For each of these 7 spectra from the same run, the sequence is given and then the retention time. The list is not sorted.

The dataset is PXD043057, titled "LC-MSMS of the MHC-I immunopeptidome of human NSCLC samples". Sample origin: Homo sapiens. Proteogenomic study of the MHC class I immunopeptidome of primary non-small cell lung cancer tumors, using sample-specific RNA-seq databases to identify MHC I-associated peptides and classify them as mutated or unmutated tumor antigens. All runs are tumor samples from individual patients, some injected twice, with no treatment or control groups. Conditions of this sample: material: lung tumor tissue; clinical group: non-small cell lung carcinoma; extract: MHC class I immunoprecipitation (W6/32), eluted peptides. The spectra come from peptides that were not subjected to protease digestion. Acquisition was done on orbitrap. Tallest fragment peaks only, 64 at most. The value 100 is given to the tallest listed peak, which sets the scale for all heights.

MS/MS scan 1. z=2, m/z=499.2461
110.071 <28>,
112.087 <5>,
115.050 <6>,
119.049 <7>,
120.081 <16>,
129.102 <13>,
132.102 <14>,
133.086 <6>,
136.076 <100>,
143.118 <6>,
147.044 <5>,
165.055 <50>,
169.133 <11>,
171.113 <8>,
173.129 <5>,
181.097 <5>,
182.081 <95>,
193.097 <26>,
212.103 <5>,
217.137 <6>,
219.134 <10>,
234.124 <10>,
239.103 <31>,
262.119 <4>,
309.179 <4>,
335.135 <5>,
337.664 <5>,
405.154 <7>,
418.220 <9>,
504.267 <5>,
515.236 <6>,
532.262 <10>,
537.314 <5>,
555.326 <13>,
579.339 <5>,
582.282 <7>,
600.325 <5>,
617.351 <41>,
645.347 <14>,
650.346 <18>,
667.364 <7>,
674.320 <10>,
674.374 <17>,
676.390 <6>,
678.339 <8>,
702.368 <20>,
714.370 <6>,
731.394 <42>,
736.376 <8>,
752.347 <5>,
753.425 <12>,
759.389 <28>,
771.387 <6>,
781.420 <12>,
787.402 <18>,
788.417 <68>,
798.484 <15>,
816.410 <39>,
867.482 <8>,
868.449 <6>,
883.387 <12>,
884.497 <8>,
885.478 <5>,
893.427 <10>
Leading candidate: NFRGGLGGGY (confident, 99%)
Matched peaks:
110.071 <28> ?,
112.087 <5> Imm-R-NH3,
115.050 <6> ?,
119.049 <7> ?,
120.081 <16> Imm-F,
129.102 <13> ?,
132.102 <14> ?,
133.086 <6> ?,
136.076 <100> Imm-Y,
143.118 <6> ?,
147.044 <5> ?,
165.055 <50> ?,
169.133 <11> ?,
171.113 <8> ?,
173.129 <5> ?,
181.097 <5> ?,
182.081 <95> y1,
193.097 <26> ?,
212.103 <5> ?,
217.137 <6> ?,
219.134 <10> ?,
234.124 <10> a2,
239.103 <31> y2,
262.119 <4> b2,
309.179 <4> ?,
335.135 <5> y4-H2O,
337.664 <5> ?,
405.154 <7> ?,
418.220 <9> b3,
504.267 <5> a5,
515.236 <6> b5-NH3,
532.262 <10> b5,
537.314 <5> ?,
555.326 <13> ?,
579.339 <5> ?,
582.282 <7> ?,
600.325 <5> ?,
617.351 <41> a6,
645.347 <14> b6,
650.346 <18> ?,
667.364 <7> ?,
674.320 <10> ?,
674.374 <17> a7,
676.390 <6> ?,
678.339 <8> ?,
702.368 <20> b7,
714.370 <6> ?,
731.394 <42> a8,
736.376 <8> y8,
752.347 <5> ?,
753.425 <12> ?,
759.389 <28> b8,
771.387 <6> ?,
781.420 <12> ?,
787.402 <18> ?,
788.417 <68> a9,
798.484 <15> ?,
816.410 <39> b9,
867.482 <8> ?,
868.449 <6> ?,
883.387 <12> ?,
884.497 <8> ?,
885.478 <5> ?,
893.427 <10> ?
Recorded at 38.1 min

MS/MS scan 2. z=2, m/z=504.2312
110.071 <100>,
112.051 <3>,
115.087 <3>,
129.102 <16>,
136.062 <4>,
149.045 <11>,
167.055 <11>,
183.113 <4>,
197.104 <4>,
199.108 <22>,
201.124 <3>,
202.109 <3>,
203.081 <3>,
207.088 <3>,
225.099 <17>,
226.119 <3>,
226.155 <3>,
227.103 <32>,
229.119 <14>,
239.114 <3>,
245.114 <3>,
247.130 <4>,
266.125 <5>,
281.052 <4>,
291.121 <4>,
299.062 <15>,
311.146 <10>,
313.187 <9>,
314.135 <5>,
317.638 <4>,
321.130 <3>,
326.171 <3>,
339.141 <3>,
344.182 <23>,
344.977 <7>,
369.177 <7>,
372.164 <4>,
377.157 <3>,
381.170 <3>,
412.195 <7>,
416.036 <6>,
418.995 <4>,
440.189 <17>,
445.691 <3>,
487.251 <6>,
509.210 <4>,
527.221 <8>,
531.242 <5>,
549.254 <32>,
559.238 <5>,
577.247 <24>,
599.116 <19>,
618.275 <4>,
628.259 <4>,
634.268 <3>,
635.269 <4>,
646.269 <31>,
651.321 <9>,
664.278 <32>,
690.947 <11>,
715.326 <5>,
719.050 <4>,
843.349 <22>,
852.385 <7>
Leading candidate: HSNTHSPEV (confident, 99%)
Matched peaks:
110.071 <100> Imm-H,
112.051 <3> ?,
115.087 <3> ?,
129.102 <16> ?,
136.062 <4> ?,
149.045 <11> ?,
167.055 <11> ?,
183.113 <4> ?,
197.104 <4> a2,
199.108 <22> internal PE-CO,
201.124 <3> ?,
202.109 <3> ?,
203.081 <3> ?,
207.088 <3> b2-H2O,
225.099 <17> b2,
226.119 <3> ?,
226.155 <3> ?,
227.103 <32> internal PE,
229.119 <14> y2-H2O,
239.114 <3> internal TH,
245.114 <3> ?,
247.130 <4> y2,
266.125 <5> ?,
281.052 <4> ?,
291.121 <4> ?,
299.062 <15> ?,
311.146 <10> a3,
313.187 <9> ?,
314.135 <5> internal SPE,
317.638 <4> ?,
321.130 <3> b3-H2O,
326.171 <3> y3-H2O,
339.141 <3> b3,
344.182 <23> y3,
344.977 <7> ?,
369.177 <7> ?,
372.164 <4> b7-H2O^2+,
377.157 <3> ?,
381.170 <3> b7^2+,
412.195 <7> a4,
416.036 <6> ?,
418.995 <4> ?,
440.189 <17> b4,
445.691 <3> b8^2+,
487.251 <6> ?,
509.210 <4> ?,
527.221 <8> ?,
531.242 <5> ?,
549.254 <32> a5,
559.238 <5> b5-H2O,
577.247 <24> b5,
599.116 <19> ?,
618.275 <4> ?,
628.259 <4> ?,
634.268 <3> ?,
635.269 <4> ?,
646.269 <31> b6-H2O,
651.321 <9> ?,
664.278 <32> b6,
690.947 <11> ?,
715.326 <5> ?,
719.050 <4> ?,
843.349 <22> ?,
852.385 <7> y8-H2O
Recorded at 15.7 min

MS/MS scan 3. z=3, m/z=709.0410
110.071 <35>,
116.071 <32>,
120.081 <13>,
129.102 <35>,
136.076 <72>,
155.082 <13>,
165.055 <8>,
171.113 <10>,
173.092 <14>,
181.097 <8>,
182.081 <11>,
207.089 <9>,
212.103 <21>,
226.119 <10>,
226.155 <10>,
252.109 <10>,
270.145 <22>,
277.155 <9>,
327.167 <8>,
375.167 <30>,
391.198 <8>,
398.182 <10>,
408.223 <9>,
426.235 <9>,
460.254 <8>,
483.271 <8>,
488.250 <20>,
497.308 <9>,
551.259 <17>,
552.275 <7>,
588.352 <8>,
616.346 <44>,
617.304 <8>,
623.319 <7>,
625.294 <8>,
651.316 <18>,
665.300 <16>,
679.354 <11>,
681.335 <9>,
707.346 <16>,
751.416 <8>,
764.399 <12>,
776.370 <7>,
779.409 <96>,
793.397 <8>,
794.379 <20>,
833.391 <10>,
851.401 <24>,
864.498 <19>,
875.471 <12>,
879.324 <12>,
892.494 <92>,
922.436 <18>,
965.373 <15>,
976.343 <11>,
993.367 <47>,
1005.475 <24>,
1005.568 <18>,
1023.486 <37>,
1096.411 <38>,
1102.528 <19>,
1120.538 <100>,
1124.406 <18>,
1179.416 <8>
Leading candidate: KPNYLYLLPTEKNHSGPGP (confident, 99%)
Matched peaks:
110.071 <35> Imm-H,
116.071 <32> y1,
120.081 <13> ?,
129.102 <35> ?,
136.076 <72> Imm-Y,
155.082 <13> y2-H2O,
165.055 <8> ?,
171.113 <10> ?,
173.092 <14> y2,
181.097 <8> ?,
182.081 <11> ?,
207.089 <9> ?,
212.103 <21> internal PN,
226.119 <10> ?,
226.155 <10> b2,
252.109 <10> internal NH,
270.145 <22> y3,
277.155 <9> internal YL,
327.167 <8> y4,
375.167 <30> internal PNY,
391.198 <8> internal NYL,
398.182 <10> ?,
408.223 <9> ?,
426.235 <9> ?,
460.254 <8> ?,
483.271 <8> ?,
488.250 <20> internal PNYL,
497.308 <9> ?,
551.259 <17> y6,
552.275 <7> ?,
588.352 <8> a5,
616.346 <44> b5,
617.304 <8> ?,
623.319 <7> ?,
625.294 <8> ?,
651.316 <18> internal PNYLY,
665.300 <16> y7,
679.354 <11> ?,
681.335 <9> ?,
707.346 <16> internal PTEKNH,
751.416 <8> a6,
764.399 <12> internal PNYLYL,
776.370 <7> y8-NH3,
779.409 <96> b6,
793.397 <8> y8,
794.379 <20> ?,
833.391 <10> ?,
851.401 <24> ?,
864.498 <19> a7,
875.471 <12> b7-NH3,
879.324 <12> ?,
892.494 <92> b7,
922.436 <18> y9,
965.373 <15> ?,
976.343 <11> ?,
993.367 <47> ?,
1005.475 <24> y10-H2O,
1005.568 <18> b8,
1023.486 <37> y10,
1096.411 <38> ?,
1102.528 <19> y11-H2O,
1120.538 <100> y11,
1124.406 <18> ?,
1179.416 <8> ?
Recorded at 53.5 min

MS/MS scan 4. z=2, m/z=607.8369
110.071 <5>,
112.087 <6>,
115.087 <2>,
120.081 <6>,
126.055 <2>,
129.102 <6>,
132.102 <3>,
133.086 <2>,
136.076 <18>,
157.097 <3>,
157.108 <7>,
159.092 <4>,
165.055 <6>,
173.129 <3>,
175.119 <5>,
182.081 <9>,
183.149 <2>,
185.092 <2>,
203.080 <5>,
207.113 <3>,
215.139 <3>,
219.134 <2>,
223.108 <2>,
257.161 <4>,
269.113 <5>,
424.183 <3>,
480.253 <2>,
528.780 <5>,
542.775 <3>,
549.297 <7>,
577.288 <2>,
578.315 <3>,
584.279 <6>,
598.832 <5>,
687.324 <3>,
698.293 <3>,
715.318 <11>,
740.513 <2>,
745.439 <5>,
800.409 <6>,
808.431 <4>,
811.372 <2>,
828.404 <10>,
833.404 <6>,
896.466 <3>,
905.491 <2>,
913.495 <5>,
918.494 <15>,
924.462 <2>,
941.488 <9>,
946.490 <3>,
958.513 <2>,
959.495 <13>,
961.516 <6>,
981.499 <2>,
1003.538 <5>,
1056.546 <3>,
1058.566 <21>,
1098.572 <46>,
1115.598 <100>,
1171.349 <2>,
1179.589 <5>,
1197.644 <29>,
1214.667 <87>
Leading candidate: RPSENMLIRV (confident, 99%)
Matched peaks:
110.071 <5> ?,
112.087 <6> Imm-R-NH3,
115.087 <2> ?,
120.081 <6> ?,
126.055 <2> ?,
129.102 <6> ?,
132.102 <3> ?,
133.086 <2> ?,
136.076 <18> ?,
157.097 <3> ?,
157.108 <7> ?,
159.092 <4> ?,
165.055 <6> ?,
173.129 <3> ?,
175.119 <5> ?,
182.081 <9> ?,
183.149 <2> ?,
185.092 <2> ?,
203.080 <5> ?,
207.113 <3> ?,
215.139 <3> ?,
219.134 <2> ?,
223.108 <2> ?,
257.161 <4> y2-NH3,
269.113 <5> ?,
424.183 <3> ?,
480.253 <2> ?,
528.780 <5> ?,
542.775 <3> ?,
549.297 <7> b9^2+,
577.288 <2> ?,
578.315 <3> ?,
584.279 <6> b5,
598.832 <5> precursor-H2O^2+,
687.324 <3> a6,
698.293 <3> b6-NH3,
715.318 <11> b6,
740.513 <2> ?,
745.439 <5> y6,
800.409 <6> a7,
808.431 <4> ?,
811.372 <2> b7-NH3,
828.404 <10> b7,
833.404 <6> ?,
896.466 <3> ?,
905.491 <2> ?,
913.495 <5> a8,
918.494 <15> ?,
924.462 <2> b8-NH3,
941.488 <9> b8,
946.490 <3> ?,
958.513 <2> ?,
959.495 <13> ?,
961.516 <6> y8,
981.499 <2> ?,
1003.538 <5> ?,
1056.546 <3> ?,
1058.566 <21> y9,
1098.572 <46> ?,
1115.598 <100> ?,
1171.349 <2> ?,
1179.589 <5> ?,
1197.644 <29> ?,
1214.667 <87> precursor
Recorded at 49.3 min

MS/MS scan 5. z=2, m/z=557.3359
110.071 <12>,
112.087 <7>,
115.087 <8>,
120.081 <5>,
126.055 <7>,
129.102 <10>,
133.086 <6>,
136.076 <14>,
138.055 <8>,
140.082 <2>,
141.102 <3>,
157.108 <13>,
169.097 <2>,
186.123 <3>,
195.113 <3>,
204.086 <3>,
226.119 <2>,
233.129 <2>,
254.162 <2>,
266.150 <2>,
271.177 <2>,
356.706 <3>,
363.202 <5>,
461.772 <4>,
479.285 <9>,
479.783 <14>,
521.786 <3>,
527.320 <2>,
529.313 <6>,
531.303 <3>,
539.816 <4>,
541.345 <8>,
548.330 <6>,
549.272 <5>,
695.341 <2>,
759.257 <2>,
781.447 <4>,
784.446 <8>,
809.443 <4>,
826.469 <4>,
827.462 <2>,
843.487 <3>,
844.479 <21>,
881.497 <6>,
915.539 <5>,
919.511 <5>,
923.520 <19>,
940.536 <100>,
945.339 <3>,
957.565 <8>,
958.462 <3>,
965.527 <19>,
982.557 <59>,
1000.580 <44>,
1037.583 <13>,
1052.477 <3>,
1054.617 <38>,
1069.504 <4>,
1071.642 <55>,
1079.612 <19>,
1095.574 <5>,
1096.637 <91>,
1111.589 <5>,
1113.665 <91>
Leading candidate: RPYRPGVRL (confident, 99%)
Matched peaks:
110.071 <12> ?,
112.087 <7> Imm-R-NH3,
115.087 <8> ?,
120.081 <5> ?,
126.055 <7> ?,
129.102 <10> ?,
133.086 <6> ?,
136.076 <14> Imm-Y,
138.055 <8> ?,
140.082 <2> ?,
141.102 <3> ?,
157.108 <13> ?,
169.097 <2> ?,
186.123 <3> ?,
195.113 <3> ?,
204.086 <3> ?,
226.119 <2> ?,
233.129 <2> ?,
254.162 <2> b2,
266.150 <2> ?,
271.177 <2> y5^2+,
356.706 <3> ?,
363.202 <5> ?,
461.772 <4> ?,
479.285 <9> y8^2+,
479.783 <14> ?,
521.786 <3> ?,
527.320 <2> ?,
529.313 <6> ?,
531.303 <3> ?,
539.816 <4> ?,
541.345 <8> y5,
548.330 <6> precursor-H2O^2+,
549.272 <5> ?,
695.341 <2> ?,
759.257 <2> ?,
781.447 <4> ?,
784.446 <8> ?,
809.443 <4> b7-NH3,
826.469 <4> b7,
827.462 <2> ?,
843.487 <3> y7-NH3,
844.479 <21> ?,
881.497 <6> ?,
915.539 <5> ?,
919.511 <5> ?,
923.520 <19> ?,
940.536 <100> y8-NH3,
945.339 <3> ?,
957.565 <8> y8,
958.462 <3> ?,
965.527 <19> ?,
982.557 <59> ?,
1000.580 <44> ?,
1037.583 <13> ?,
1052.477 <3> ?,
1054.617 <38> ?,
1069.504 <4> ?,
1071.642 <55> ?,
1079.612 <19> ?,
1095.574 <5> ?,
1096.637 <91> ?,
1111.589 <5> ?,
1113.665 <91> precursor
Recorded at 30.2 min

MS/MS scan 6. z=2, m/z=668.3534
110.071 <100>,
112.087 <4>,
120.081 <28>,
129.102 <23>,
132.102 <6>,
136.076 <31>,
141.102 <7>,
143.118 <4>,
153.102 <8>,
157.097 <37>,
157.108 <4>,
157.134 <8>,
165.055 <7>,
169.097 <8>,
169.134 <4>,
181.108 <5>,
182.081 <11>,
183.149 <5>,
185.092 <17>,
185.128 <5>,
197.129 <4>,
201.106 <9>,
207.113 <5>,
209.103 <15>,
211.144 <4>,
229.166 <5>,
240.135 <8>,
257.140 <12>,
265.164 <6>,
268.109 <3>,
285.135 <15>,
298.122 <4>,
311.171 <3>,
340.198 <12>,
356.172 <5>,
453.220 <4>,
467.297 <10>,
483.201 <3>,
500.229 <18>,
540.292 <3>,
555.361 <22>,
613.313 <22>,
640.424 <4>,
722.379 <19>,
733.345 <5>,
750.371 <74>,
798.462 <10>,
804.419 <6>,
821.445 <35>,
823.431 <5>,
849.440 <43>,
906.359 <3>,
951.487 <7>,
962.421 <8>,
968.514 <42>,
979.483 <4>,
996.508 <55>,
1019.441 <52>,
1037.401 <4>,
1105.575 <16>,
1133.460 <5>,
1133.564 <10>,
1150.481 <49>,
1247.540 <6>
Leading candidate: RPMDLHVFHAL (confident, 99%)
Matched peaks:
110.071 <100> Imm-H,
112.087 <4> Imm-R-NH3,
120.081 <28> Imm-F,
129.102 <23> ?,
132.102 <6> y1,
136.076 <31> ?,
141.102 <7> ?,
143.118 <4> ?,
153.102 <8> ?,
157.097 <37> ?,
157.108 <4> ?,
157.134 <8> ?,
165.055 <7> ?,
169.097 <8> ?,
169.134 <4> ?,
181.108 <5> ?,
182.081 <11> ?,
183.149 <5> ?,
185.092 <17> ?,
185.128 <5> y2-H2O,
197.129 <4> ?,
201.106 <9> ?,
207.113 <5> ?,
209.103 <15> ?,
211.144 <4> ?,
229.166 <5> ?,
240.135 <8> ?,
257.140 <12> ?,
265.164 <6> ?,
268.109 <3> ?,
285.135 <15> ?,
298.122 <4> ?,
311.171 <3> ?,
340.198 <12> y3,
356.172 <5> internal FHA,
453.220 <4> ?,
467.297 <10> ?,
483.201 <3> b4-NH3,
500.229 <18> b4,
540.292 <3> ?,
555.361 <22> ?,
613.313 <22> b5,
640.424 <4> ?,
722.379 <19> a6,
733.345 <5> b6-NH3,
750.371 <74> b6,
798.462 <10> ?,
804.419 <6> ?,
821.445 <35> a7,
823.431 <5> ?,
849.440 <43> b7,
906.359 <3> ?,
951.487 <7> ?,
962.421 <8> ?,
968.514 <42> a8,
979.483 <4> b8-NH3,
996.508 <55> b8,
1019.441 <52> ?,
1037.401 <4> ?,
1105.575 <16> a9,
1133.460 <5> ?,
1133.564 <10> b9,
1150.481 <49> ?,
1247.540 <6> ?
Recorded at 56.1 min

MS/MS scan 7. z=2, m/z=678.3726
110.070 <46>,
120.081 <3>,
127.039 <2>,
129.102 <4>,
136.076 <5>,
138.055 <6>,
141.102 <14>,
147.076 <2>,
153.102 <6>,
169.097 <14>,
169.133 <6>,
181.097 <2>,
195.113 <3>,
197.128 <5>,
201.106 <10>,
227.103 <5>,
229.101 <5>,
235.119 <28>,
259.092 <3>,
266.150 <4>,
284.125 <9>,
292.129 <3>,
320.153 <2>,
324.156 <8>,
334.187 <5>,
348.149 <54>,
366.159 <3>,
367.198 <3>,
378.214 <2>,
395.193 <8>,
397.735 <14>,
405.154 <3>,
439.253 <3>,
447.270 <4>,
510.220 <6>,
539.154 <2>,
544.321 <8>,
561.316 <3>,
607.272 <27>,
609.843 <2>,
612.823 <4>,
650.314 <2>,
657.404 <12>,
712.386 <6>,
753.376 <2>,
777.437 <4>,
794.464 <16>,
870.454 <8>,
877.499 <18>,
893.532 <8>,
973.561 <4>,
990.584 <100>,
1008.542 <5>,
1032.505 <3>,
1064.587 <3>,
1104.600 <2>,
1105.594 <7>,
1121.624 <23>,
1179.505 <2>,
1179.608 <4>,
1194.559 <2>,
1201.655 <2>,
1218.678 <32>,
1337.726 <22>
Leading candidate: HPMPVHLQQRL (confident, 99%)
Matched peaks:
110.070 <46> Imm-H,
120.081 <3> ?,
127.039 <2> ?,
129.102 <4> ?,
136.076 <5> ?,
138.055 <6> ?,
141.102 <14> ?,
147.076 <2> ?,
153.102 <6> ?,
169.097 <14> ?,
169.133 <6> internal PV-CO,
181.097 <2> ?,
195.113 <3> ?,
197.128 <5> internal PV,
201.106 <10> internal PM-CO,
227.103 <5> ?,
229.101 <5> internal PM,
235.119 <28> b2,
259.092 <3> ?,
266.150 <4> ?,
284.125 <9> ?,
292.129 <3> ?,
320.153 <2> ?,
324.156 <8> ?,
334.187 <5> internal PVH,
348.149 <54> b3-H2O,
366.159 <3> b3,
367.198 <3> ?,
378.214 <2> ?,
395.193 <8> ?,
397.735 <14> y6^2+,
405.154 <3> ?,
439.253 <3> ?,
447.270 <4> y7^2+,
510.220 <6> ?,
539.154 <2> ?,
544.321 <8> y4,
561.316 <3> y9^2+,
607.272 <27> ?,
609.843 <2> y10^2+,
612.823 <4> b10^2+,
650.314 <2> ?,
657.404 <12> y5,
712.386 <6> ?,
753.376 <2> ?,
777.437 <4> y6-NH3,
794.464 <16> y6,
870.454 <8> ?,
877.499 <18> ?,
893.532 <8> y7,
973.561 <4> y8-NH3,
990.584 <100> y8,
1008.542 <5> ?,
1032.505 <3> ?,
1064.587 <3> ?,
1104.600 <2> y9-NH3,
1105.594 <7> ?,
1121.624 <23> y9,
1179.505 <2> ?,
1179.608 <4> ?,
1194.559 <2> ?,
1201.655 <2> y10-NH3,
1218.678 <32> y10,
1337.726 <22> ?
Recorded at 36.3 min